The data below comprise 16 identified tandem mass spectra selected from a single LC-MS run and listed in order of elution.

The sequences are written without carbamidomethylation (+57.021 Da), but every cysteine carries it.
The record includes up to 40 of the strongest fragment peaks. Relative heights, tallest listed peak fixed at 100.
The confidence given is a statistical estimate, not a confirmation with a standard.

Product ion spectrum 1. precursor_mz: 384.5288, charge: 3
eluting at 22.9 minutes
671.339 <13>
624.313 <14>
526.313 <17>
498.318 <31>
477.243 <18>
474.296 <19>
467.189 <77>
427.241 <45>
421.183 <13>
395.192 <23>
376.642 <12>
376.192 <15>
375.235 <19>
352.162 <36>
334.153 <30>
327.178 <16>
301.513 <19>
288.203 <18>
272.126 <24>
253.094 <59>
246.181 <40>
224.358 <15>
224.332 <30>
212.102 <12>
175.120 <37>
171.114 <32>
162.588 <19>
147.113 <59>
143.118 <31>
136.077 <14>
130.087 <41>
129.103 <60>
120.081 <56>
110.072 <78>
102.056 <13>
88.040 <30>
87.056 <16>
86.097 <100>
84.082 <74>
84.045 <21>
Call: HDVDPNEVVK
Estimated probability: 99%
Next best: none close
Explained intensity: 50%
Cleavages seen: 6 of 9
Organism: Streptomyces peucetius
Fragment ions: 84.05 (imm. E-H2O), 84.08 (imm. K-NH3), 87.06 (imm. N), 88.04 (imm. D), 102.06 (imm. E), 110.07 (imm. H), 129.10 (y1-H2O), 130.09 (y1-NH3), 147.11 (y1), 246.18 (y2), 253.09 (b2), 334.15 (b3-H2O), 352.16 (b3), 467.19 (b4), 474.30 (y4)

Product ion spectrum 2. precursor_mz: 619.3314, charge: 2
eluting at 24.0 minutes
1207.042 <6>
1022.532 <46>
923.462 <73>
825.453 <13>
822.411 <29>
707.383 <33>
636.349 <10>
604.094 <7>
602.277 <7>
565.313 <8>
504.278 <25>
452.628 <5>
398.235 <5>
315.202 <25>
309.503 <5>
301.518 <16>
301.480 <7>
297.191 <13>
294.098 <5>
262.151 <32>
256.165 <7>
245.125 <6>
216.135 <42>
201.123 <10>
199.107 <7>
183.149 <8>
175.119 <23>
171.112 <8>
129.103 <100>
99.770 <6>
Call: SKVTDAAYQVR
Estimated probability: 99%
Next best: none close
Explained intensity: 55%
Cleavages seen: 7 of 10
Fragment ions: 175.12 (y1), 199.11 (b2-NH3), 201.12 (int(VT)), 216.14 (b2), 297.19 (b3-H2O), 315.20 (b3), 398.24 (b4-H2O), 565.31 (y4), 636.35 (y5), 707.38 (y6), 822.41 (y7), 923.46 (y8), 1022.53 (y9)

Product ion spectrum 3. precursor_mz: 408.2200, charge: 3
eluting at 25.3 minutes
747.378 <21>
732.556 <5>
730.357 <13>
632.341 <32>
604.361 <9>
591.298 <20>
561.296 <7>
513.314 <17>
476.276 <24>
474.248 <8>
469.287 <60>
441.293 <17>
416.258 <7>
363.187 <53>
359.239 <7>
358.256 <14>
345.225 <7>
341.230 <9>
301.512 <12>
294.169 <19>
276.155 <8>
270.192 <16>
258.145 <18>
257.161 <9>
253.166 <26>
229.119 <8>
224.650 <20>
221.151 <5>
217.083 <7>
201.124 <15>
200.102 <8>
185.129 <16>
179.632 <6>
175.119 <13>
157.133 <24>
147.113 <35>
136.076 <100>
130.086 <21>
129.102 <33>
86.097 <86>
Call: LRAQYDISEK
Estimated probability: 99%
Next best: none close
Explained intensity: 72%
Cleavages seen: 8 of 9
Organism: Streptomyces peucetius
Fragment ions: 86.10 (imm. L/I), 129.10 (y1-H2O), 130.09 (y1-NH3), 136.08 (imm. Y), 147.11 (y1), 200.10 (int(AQ)), 201.12 (int(IS)), 217.08 (int(SE)), 229.12 (int(DI)), 253.17 (b2-NH3), 258.15 (y2-H2O), 270.19 (b2), 276.16 (y2), 341.23 (b3), 363.19 (y3), 441.29 (a4), 469.29 (b4), 474.25 (b8 2+), 476.28 (y4), 591.30 (y5), 730.36 (b6-NH3), 747.38 (b6)

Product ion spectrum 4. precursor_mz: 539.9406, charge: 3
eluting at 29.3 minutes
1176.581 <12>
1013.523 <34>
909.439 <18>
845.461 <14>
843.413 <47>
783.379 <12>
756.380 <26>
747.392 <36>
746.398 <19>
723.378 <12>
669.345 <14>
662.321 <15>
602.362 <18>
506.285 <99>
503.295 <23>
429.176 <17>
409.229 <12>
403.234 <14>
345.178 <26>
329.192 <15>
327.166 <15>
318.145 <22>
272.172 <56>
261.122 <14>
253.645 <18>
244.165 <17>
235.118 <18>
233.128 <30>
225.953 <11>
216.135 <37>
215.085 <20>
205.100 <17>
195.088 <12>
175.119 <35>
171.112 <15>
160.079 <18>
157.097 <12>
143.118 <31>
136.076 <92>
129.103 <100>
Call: SKEPYGLSSYPHPR
Estimated probability: 99%
Next best: none close
Explained intensity: 62%
Cleavages seen: 12 of 13
Organism: Streptomyces peucetius
Fragment ions: 136.08 (imm. Y), 143.12 (int(GL-CO)), 171.11 (int(GL)), 175.12 (y1), 216.14 (b2), 233.13 (int(PY-CO)), 235.12 (int(PH)), 253.65 (y4 2+), 261.12 (int(PY)), 272.17 (y2), 318.15 (int(PYG)), 327.17 (b3-H2O), 345.18 (b3), 409.23 (y3), 506.29 (y4), 662.32 (b6), 669.35 (y5), 756.38 (y6), 843.41 (y7), 1013.52 (y9), 1176.58 (y10)

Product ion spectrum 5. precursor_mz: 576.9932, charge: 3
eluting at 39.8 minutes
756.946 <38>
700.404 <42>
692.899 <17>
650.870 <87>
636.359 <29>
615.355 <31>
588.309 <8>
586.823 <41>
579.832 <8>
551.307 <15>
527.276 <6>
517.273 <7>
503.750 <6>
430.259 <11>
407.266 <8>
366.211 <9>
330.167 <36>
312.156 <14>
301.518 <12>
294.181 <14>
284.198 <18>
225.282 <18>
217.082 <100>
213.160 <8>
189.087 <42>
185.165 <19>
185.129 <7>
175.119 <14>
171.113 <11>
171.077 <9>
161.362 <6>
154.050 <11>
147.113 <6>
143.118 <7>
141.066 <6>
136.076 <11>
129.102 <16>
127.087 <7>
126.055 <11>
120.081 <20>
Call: SELVAALADRAEVTRK
Estimated probability: 90%
Next best: none close
Explained intensity: 64%
Cleavages seen: 7 of 15
Organism: Streptomyces peucetius
Fragment ions: 129.10 (y1-H2O), 143.12 (int(VA-CO)), 147.11 (y1), 171.11 (int(VA)), 185.13 (int(AL)), 185.17 (int(LV-CO)), 189.09 (a2), 213.16 (int(LV)), 217.08 (b2), 284.20 (int(LVA)), 312.16 (b3-H2O), 330.17 (b3), 430.26 (y7 2+), 579.83 (y10 2+), 615.36 (y11 2+), 650.87 (y12 2+), 700.40 (y13 2+), 756.95 (y14 2+)

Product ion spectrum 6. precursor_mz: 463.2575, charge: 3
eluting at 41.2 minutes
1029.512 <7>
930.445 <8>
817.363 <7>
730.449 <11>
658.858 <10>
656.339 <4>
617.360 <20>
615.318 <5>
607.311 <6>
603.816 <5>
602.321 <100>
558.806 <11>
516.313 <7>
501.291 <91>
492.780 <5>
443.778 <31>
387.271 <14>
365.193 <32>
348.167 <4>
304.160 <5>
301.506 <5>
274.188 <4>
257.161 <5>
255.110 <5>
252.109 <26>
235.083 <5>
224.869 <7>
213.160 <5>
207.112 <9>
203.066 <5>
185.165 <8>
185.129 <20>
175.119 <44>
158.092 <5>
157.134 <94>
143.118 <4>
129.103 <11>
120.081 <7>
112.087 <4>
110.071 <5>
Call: ALSDDRITELVR
Estimated probability: 99%
Next best: none close
Explained intensity: 75%
Cleavages seen: 11 of 11
Organism: Streptomyces peucetius
Fragment ions: 112.09 (imm. R-NH3), 157.13 (a2), 158.09 (y1-NH3), 175.12 (y1), 185.13 (b2), 185.17 (int(LV-CO)), 203.07 (int(SD)), 213.16 (int(LV)), 257.16 (y2-NH3), 274.19 (y2), 387.27 (y3), 443.78 (y7 2+), 492.78 (y8-NH3 2+), 501.29 (y8 2+), 516.31 (y4), 558.81 (y9 2+), 602.32 (y10 2+), 617.36 (y5), 658.86 (y11 2+), 730.45 (y6)

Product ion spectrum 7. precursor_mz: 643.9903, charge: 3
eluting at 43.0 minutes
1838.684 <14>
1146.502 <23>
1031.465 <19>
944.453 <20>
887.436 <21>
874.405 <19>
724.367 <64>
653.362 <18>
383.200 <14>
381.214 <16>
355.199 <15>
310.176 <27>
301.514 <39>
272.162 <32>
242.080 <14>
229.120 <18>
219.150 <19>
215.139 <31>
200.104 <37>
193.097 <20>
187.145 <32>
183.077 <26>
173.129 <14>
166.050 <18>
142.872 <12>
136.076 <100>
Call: AQTGLVTLDSGYGNTAAYK
Estimated probability: 90%
Next best: none close
Explained intensity: 71%
Cleavages seen: 8 of 18
Organism: Streptomyces peucetius
Fragment ions: 136.08 (imm. Y), 183.08 (b2-NH3), 187.15 (int(TL-CO)), 200.10 (b2), 215.14 (int(TL)), 229.12 (int(LD)), 272.16 (int(TGL)), 310.18 (y2), 381.21 (y3), 653.36 (b7-H2O), 724.37 (y7), 887.44 (y8), 944.45 (y9), 1031.47 (y10), 1146.50 (y11)

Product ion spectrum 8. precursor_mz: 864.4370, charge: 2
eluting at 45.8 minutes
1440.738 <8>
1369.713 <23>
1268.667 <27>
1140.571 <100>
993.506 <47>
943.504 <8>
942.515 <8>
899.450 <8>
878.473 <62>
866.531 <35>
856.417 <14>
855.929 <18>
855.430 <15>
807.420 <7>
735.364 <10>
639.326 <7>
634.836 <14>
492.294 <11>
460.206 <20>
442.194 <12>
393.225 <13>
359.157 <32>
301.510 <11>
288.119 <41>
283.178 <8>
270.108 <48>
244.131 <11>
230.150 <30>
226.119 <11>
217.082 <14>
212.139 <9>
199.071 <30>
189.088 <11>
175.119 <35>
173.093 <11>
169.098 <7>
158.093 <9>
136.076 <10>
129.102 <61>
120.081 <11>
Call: DTAATKFDGTVEVAFR
Estimated probability: 99%
Next best: none close
Explained intensity: 79%
Cleavages seen: 10 of 15
Organism: Streptomyces peucetius
Fragment ions: 120.08 (imm. F), 158.09 (y1-NH3), 173.09 (int(TA)), 175.12 (y1), 189.09 (a2), 199.07 (b2-H2O), 212.14 (int(TK-H2O)), 217.08 (b2), 226.12 (int(TAA-H2O)), 230.15 (int(TK)), 244.13 (int(TAA)), 270.11 (b3-H2O), 288.12 (b3), 359.16 (b4), 393.23 (y3), 442.19 (b5-H2O), 460.21 (b5), 492.29 (y4), 634.84 (y11 2+), 735.36 (b7), 855.43 (precursor-H2O 2+), 855.93 (precursor-NH3 2+), 878.47 (y8), 993.51 (y9), 1140.57 (y10), 1268.67 (y11), 1369.71 (y12), 1440.74 (y13)

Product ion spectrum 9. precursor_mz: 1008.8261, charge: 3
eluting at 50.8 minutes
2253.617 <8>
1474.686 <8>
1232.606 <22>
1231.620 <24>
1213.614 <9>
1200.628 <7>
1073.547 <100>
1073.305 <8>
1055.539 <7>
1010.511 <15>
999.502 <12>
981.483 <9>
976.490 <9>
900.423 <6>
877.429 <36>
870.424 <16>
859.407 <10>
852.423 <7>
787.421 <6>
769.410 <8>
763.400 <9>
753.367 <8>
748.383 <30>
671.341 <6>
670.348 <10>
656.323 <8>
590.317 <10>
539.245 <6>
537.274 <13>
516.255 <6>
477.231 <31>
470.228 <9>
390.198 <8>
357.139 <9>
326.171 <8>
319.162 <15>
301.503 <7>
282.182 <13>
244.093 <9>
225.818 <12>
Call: VTVTDGTLTEVTMTTNEGTPVEGTLSADGK
Estimated probability: 90%
Next best: none close
Explained intensity: 68%
Cleavages seen: 11 of 29
Fragment ions: 244.09 (int(NE)), 282.18 (b3-H2O), 319.16 (y3), 326.17 (int(PVE)), 390.20 (y4), 477.23 (y5), 537.27 (y11 2+), 590.32 (y6), 656.32 (b7-H2O), 748.38 (y8), 769.41 (b8-H2O), 787.42 (b8), 859.41 (y9-H2O), 877.43 (y9), 976.49 (y10), 999.50 (b10-H2O), 1055.54 (y11-H2O), 1073.55 (y11), 1213.61 (y13-H2O), 1231.62 (y13), 1474.69 (y15)

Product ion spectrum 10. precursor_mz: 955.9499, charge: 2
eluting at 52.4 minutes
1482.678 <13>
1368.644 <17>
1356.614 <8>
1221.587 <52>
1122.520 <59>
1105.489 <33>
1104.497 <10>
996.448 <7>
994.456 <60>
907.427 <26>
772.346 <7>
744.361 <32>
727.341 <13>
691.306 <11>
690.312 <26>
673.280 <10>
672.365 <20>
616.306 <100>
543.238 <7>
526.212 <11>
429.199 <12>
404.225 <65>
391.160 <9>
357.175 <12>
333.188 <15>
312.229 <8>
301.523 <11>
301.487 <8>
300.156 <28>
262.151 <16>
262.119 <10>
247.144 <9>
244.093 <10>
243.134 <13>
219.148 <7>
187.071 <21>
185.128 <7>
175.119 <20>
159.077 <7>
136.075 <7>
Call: DALENFVQSYQPDAASR
Estimated probability: 99%
Next best: none close
Explained intensity: 91%
Cleavages seen: 14 of 16
Fragment ions: 136.08 (imm. Y), 159.08 (a2), 175.12 (y1), 185.13 (int(AL)), 187.07 (b2), 219.15 (int(FV-CO)), 243.13 (int(LE)), 244.09 (int(EN)), 247.14 (int(FV)), 262.12 (int(NF)), 262.15 (y2), 300.16 (b3), 333.19 (y3), 357.18 (int(LEN)), 391.16 (int(ENF)), 404.23 (y4), 429.20 (b4), 526.21 (b5-NH3), 543.24 (b5), 616.31 (y6), 673.28 (b6-NH3), 690.31 (b6), 727.34 (y7-NH3), 744.36 (y7), 772.35 (b7-NH3), 907.43 (y8), 994.46 (y9), 1104.50 (y10-H2O), 1105.49 (y10-NH3), 1122.52 (y10), 1221.59 (y11), 1368.64 (y12), 1482.68 (y13)

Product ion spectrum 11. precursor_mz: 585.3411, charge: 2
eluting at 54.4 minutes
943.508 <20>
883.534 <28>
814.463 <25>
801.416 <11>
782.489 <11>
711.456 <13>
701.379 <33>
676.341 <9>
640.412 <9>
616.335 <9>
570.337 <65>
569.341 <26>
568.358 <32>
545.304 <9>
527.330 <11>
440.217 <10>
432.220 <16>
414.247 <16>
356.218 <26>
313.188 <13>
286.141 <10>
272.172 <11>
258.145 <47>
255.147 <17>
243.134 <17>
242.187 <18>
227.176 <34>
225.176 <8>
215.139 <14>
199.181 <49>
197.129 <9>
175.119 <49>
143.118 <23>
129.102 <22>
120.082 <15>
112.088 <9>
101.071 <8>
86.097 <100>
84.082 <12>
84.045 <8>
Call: LLEIMPAGLGR
Estimated probability: 99%
Next best: none close
Explained intensity: 52%
Cleavages seen: 5 of 10
Fragment ions: 84.05 (imm. E-H2O), 86.10 (imm. L/I), 112.09 (imm. R-NH3), 175.12 (y1), 199.18 (a2), 215.14 (int(LE-CO)), 227.18 (b2), 243.13 (int(LE)), 356.22 (b3), 570.34 (y6), 701.38 (y7), 814.46 (y8), 943.51 (y9)

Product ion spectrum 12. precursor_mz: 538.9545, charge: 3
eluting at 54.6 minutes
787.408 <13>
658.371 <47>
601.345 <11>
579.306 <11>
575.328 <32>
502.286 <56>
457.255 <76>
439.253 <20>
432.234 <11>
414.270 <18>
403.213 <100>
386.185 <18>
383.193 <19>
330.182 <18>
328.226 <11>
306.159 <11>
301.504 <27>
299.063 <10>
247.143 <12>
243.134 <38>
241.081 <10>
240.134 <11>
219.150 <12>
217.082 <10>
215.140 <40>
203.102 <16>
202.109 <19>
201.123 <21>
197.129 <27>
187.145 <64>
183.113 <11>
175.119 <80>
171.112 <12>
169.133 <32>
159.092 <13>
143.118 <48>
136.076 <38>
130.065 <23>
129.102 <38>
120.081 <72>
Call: TILELEEEGVVPMR
Estimated probability: 99%
Next best: none close
Explained intensity: 48%
Cleavages seen: 9 of 13
Organism: Streptomyces peucetius
Fragment ions: 175.12 (y1), 187.15 (a2), 197.13 (b2-H2O), 202.11 (y3 2+), 215.14 (b2), 243.13 (y4-NH3 2+), 306.16 (y2), 328.23 (b3), 386.19 (y3-NH3), 403.21 (y3), 439.25 (b4-H2O), 502.29 (y4), 601.35 (y5), 658.37 (y6), 787.41 (y7)

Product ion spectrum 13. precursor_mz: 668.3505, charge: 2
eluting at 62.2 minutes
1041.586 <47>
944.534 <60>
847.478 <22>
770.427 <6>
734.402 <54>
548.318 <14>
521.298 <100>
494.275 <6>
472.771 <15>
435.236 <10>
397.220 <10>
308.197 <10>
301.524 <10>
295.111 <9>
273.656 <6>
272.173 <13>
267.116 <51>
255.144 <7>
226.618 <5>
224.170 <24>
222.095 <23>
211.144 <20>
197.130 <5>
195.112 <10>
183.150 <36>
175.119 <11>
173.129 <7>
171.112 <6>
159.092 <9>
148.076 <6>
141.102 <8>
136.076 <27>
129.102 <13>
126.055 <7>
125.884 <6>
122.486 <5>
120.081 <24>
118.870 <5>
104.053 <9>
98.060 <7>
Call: MYPPIWIYPR
Estimated probability: 99%
Next best: none close
Explained intensity: 77%
Cleavages seen: 8 of 9
Fragment ions: 104.05 (imm. M), 136.08 (imm. Y), 159.09 (imm. W), 175.12 (y1), 183.15 (int(PI-CO)), 195.11 (int(PP)), 211.14 (int(PI)), 255.14 (y2-NH3), 267.12 (a2), 272.17 (y2), 295.11 (b2), 308.20 (int(PPI)), 397.22 (int(PIW)), 435.24 (y3), 472.77 (y7 2+), 494.28 (int(PPIW)), 521.30 (y8 2+), 548.32 (y4), 734.40 (y5), 770.43 (int(PPIWIY)), 847.48 (y6), 944.53 (y7), 1041.59 (y8)

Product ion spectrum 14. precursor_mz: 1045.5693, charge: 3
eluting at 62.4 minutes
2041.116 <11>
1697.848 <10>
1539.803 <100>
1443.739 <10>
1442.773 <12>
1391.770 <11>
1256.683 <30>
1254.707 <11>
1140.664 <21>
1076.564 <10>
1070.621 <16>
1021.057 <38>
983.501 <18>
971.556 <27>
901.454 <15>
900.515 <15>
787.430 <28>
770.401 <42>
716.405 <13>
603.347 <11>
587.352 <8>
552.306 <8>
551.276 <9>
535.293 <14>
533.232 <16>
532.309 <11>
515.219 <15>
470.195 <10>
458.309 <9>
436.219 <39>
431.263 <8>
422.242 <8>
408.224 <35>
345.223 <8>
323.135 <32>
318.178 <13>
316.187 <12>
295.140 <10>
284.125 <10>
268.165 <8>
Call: QGPGLVTAADIAPPAGVEVHNPDLVLATLNGK
Estimated probability: 90%
Next best: none close
Explained intensity: 34%
Cleavages seen: 8 of 31
Organism: Streptomyces peucetius
Fragment ions: 268.17 (int(PGL)), 318.18 (y3), 323.14 (b4-NH3), 422.24 (int(PPAGV)), 431.26 (y4), 436.22 (b5-NH3), 532.31 (y5), 535.29 (b6-NH3), 603.35 (y6), 1021.06 (y20 2+), 1076.56 (b12-H2O), 1140.66 (y11), 1254.71 (y12), 1391.77 (y13), 2041.12 (y20)

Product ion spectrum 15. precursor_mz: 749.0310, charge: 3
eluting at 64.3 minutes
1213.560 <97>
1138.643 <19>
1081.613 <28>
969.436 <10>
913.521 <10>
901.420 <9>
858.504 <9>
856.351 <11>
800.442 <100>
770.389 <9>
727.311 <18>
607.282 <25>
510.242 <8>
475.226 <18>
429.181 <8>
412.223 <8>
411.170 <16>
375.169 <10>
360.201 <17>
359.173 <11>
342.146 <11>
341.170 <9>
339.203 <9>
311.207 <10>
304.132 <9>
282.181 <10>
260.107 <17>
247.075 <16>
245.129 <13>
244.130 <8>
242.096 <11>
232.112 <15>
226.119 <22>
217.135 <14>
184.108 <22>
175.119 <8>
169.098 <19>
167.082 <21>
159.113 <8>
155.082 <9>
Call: QMVSVATAMIPFLEHDDANR
Estimated probability: 90%
Next best: none close
Explained intensity: 53%
Cleavages seen: 9 of 19
Organism: Streptomyces peucetius
Fragment ions: 175.12 (y1), 217.14 (int(PF-CO)), 226.12 (int(ATA-H2O)), 232.11 (a2), 242.10 (b2-H2O), 244.13 (int(ATA)), 245.13 (int(PF)), 260.11 (b2), 304.13 (int(TAM)), 342.15 (b3-NH3), 359.17 (b3), 360.20 (y3), 375.17 (int(ATAM)), 429.18 (b4-NH3), 475.23 (y4), 607.28 (y10 2+), 727.31 (y6), 770.39 (b8-H2O), 856.35 (y7), 901.42 (b9-H2O), 969.44 (y8), 1213.56 (y10)
Probable co-eluting peptide: MDLGPAIPALWSAR [z=2] - 247.08 (b2), 800.44 (y7), 913.52 (y8), 1081.61 (y10), 1138.64 (y11)

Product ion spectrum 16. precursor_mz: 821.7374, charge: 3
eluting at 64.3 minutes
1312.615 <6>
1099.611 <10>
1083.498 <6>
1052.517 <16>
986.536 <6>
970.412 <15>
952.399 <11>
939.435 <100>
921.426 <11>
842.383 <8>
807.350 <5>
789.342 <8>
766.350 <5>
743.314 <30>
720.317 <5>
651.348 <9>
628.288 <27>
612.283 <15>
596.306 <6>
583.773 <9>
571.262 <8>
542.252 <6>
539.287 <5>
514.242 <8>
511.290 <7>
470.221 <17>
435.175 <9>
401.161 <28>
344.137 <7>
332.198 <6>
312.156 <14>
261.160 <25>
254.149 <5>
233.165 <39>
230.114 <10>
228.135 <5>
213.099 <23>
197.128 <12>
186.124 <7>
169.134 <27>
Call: FLASDDASYITGAVIPVDGGLGMGH
Estimated probability: 99%
Next best: none close
Explained intensity: 83%
Cleavages seen: 17 of 24
Organism: Streptomyces peucetius
Fragment ions: 169.13 (int(PV-CO)), 197.13 (int(PV)), 213.10 (y2), 228.14 (int(GAV)), 230.11 (int(TGA)), 233.17 (a2), 261.16 (b2), 312.16 (int(PVD)), 332.20 (b3), 344.14 (y3), 401.16 (y4), 470.22 (y10 2+), 514.24 (y5), 571.26 (y6), 628.29 (y7), 720.32 (b7), 743.31 (y8), 789.34 (b8-H2O), 807.35 (b8), 842.38 (y9), 921.43 (y10-H2O), 939.44 (y10), 952.40 (b9-H2O), 970.41 (b9), 1052.52 (y11), 1083.50 (b10), 1312.62 (b13)

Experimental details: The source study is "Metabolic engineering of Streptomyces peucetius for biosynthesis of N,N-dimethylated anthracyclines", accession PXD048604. Sample organism: Streptomyces peucetius subsp. caesius. The industrial Streptomyces peucetius strain G001 was engineered with aclarubicin and rhodomycin pathway genes and a dnrS deletion to produce N,N-dimethylated anthracyclines. Label-free quantitative proteomics of the engineered strain MAG304, grown in E1 medium and harvested after 2, 3 or 4 days, was used to check whether the P450 DoxA is abundant enough. enzyme=trypsin. Recorded with HCD fragmentation (instrument: Q Exactive HF).